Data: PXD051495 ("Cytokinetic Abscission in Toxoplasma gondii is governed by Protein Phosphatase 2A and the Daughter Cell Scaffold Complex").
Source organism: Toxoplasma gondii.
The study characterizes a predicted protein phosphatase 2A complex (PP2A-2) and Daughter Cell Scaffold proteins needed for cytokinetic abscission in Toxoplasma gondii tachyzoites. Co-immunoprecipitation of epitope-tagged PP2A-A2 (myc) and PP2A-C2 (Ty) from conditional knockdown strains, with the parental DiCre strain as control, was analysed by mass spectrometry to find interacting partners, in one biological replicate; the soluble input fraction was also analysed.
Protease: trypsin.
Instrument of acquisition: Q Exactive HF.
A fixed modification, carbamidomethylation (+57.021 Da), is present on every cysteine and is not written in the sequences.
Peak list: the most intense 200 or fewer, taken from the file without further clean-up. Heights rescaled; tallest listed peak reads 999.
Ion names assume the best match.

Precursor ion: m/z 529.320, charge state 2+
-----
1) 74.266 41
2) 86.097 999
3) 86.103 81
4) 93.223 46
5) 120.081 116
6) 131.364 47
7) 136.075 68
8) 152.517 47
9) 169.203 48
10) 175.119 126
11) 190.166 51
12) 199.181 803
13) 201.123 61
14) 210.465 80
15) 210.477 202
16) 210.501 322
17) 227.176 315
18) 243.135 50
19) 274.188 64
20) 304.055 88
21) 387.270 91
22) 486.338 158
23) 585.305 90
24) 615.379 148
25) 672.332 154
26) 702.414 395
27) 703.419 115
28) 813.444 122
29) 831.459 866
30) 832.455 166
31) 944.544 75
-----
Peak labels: 86.097: imm(L/I) | 175.119: y1 | 199.181: a2 | 227.176: b2 | 243.135: internal LE | 274.188: y2 | 387.270: y3 | 486.338: y4 | 615.379: y5 | 702.414: y6 | 703.419: y6 M+1 | 813.444: y7-H2O | 831.459: y7 | 832.455: y7 M+1 | 944.544: y8
Leading candidate: LLESEVIVR
Chance of being right: 0.90
Other contenders: none close
Modified residues: none | Chemical formula: C47H84N12O15 | Monoisotopic mass: 1056.6179 Da | Share of listed intensity explained: 74% | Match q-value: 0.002 | Protein: Vacuolar atp synthase subunit e, putative (TGME49_305290, S8EVC9) | Position in protein: 236-244 | Protein's organism: Toxoplasma gondii | Precursor neutral mass: 1056.625 Da